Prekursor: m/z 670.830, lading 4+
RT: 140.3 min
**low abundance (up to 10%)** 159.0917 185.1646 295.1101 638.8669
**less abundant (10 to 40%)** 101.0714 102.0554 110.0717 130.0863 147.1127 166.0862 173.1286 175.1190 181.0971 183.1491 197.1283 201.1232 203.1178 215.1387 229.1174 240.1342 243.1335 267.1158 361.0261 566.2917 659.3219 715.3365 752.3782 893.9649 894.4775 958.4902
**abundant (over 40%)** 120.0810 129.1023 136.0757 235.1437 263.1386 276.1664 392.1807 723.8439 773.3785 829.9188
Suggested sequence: M(ox)FNQDIEKLVEGEEVVRENETR
Confidence in the match: strong
Formula: C112H182N32O42S; Monoisotopic mass: 2679.2810 Da; Share of listed intensity explained: 43%; Bond coverage: 10 of 21; Species: Homo sapiens; Residues whose order the peaks leave open: M1-F2, N3-I6, G12-E13, E14-E20
Explained peaks: {"120.0810": "imm. F", "773.3785": "y13++", "723.8439": "y12++", "829.9188": "y14++", "276.1664": "y2", "175.1190": "y1", "659.3219": "y11++", "267.1158": "a2", "102.0554": "imm. E", "893.9649": "y15++", "958.4902": "y16++", "101.0714": "imm. Q", "715.3365": "y12-NH3++", "566.2917": "y9++", "295.1101": "b2"}

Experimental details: The sample under study is from Homo sapiens. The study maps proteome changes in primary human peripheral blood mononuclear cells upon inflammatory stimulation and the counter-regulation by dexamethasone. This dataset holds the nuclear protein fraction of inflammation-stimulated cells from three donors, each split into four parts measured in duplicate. Recorded for this sample: material: peripheral blood mononuclear cells; treatment: inflammatory stimulation; extract: nuclear proteins; method: Q Exactive LC-MS/MS. Proteolysis: trypsin. Frag. method: HCD.